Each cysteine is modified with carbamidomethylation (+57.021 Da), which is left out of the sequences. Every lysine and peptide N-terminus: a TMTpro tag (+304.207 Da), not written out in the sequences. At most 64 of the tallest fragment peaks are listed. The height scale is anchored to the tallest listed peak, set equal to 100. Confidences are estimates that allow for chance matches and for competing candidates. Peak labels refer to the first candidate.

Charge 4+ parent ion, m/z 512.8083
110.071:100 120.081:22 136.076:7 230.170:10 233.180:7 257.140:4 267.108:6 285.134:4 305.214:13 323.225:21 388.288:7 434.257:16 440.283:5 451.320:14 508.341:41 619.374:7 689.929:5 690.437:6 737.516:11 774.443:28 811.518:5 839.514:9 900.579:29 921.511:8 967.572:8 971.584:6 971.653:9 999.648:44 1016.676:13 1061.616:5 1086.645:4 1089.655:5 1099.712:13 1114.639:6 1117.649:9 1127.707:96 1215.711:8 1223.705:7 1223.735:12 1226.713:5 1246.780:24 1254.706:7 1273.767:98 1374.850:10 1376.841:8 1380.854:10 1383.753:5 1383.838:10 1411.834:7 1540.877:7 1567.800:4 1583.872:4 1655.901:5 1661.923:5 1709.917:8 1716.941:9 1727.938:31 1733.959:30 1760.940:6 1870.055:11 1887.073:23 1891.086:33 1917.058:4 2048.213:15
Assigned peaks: 110.071 Imm-H | 120.081 Imm-F | 136.076 Imm-Y | 257.140 int FH-CO | 267.108 int HE | 285.134 int FH | 305.214 cleaved tag | 451.320 y1 | 508.341 y2 | 619.374 y3-H2O | 737.516 b1 | 774.443 y4 | 900.579 b2 | 921.511 y5 | 971.653 a3 | 999.648 b3 | 1099.712 a4 | 1127.707 b4 | 1383.838 a6 | 1411.834 b6 | 1540.877 b7 | 2048.213 precursor
Best candidate: KYVQFHEGK [99%]
PTMs: only the fixed ones; Molecular formula: C77[13C]21H153N17[15N]6O23; Theoretical neutral mass: 2047.2036 Da; Bond coverage: 8 of 8; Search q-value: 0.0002; Protein match: Spermatogenesis-associated protein 2 (Spata2, Q66HP6); Precursor neutral mass: 2047.204 Da; Residues whose order the peaks leave open: none

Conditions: Sample source (organism): Rattus norvegicus. Sample conditions: material: hippocampus; time: aged (70 weeks old at start); tmt mix: ethanol gavage and water gavage rats; fraction: 16. The proteins were cleaved with trypsin. The data come from Q Exactive HF.